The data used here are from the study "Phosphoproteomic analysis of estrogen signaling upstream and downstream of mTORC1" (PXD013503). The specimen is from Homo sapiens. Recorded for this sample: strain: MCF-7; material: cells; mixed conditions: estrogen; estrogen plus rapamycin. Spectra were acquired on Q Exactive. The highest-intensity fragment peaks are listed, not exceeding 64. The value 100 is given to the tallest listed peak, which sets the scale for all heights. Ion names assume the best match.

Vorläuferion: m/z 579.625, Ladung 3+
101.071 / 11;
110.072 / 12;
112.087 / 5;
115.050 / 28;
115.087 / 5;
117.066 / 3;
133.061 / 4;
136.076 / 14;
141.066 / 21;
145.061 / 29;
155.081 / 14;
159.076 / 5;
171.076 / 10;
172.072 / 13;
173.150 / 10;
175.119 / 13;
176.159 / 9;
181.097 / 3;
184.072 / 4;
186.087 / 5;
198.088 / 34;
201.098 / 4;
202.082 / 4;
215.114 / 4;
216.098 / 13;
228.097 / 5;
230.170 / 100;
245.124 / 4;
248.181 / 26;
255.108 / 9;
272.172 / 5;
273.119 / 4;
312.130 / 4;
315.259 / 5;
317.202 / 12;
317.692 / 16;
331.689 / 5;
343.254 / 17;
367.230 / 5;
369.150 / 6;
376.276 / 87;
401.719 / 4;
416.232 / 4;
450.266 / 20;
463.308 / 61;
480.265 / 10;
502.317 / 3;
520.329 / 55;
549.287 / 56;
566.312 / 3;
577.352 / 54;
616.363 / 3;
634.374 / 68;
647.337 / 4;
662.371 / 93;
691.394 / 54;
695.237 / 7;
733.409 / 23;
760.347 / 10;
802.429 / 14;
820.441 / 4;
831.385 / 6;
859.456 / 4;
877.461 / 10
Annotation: [(376.276, "y1"), (463.308, "y2"), (520.329, "y3"), (577.352, "y4"), (634.374, "y5"), (317.692, "y5 2+"), (691.394, "y6"), (317.202, "b1"), (480.265, "b2"), (760.347, "b4"), (831.385, "b5"), (502.317, "y3-H2O"), (616.363, "y5-H2O"), (802.429, "y8-NH3"), (401.719, "y8-NH3 2+"), (549.287, "b3-H3PO4"), (662.371, "b4-H3PO4"), (733.409, "b5-H3PO4"), (820.441, "b6-H3PO4"), (877.461, "b7-H3PO4"), (115.050, "GG internal"), (117.066, "SG-CO internal"), (141.066, "AS-H2O internal"), (145.061, "SG internal"), (159.076, "AS internal"), (172.072, "GGG internal"), (184.072, "GGS-H2O internal"), (186.087, "GAG internal"), (198.088, "ASG-H2O internal"), (202.082, "GGS internal"), (216.098, "ASG internal"), (273.119, "SGAG internal"), (136.076, "imm(Y)"), (230.170, "intact tag")]
Best match: (+229.16)-SYS(+79.97)LASGAGGGGSK(+229.16)
Probability correct: 99%
Competing matches: none in contention
PTMs: a TMT 6/10/11-plex tag on the N-terminus, phosphorylation on S3 and a TMT 6/10/11-plex tag on K14; Cleavages seen: 10 of 13; Neutral mass: 1735.853 Da; Order taken from the database: S3-L4, S6-A8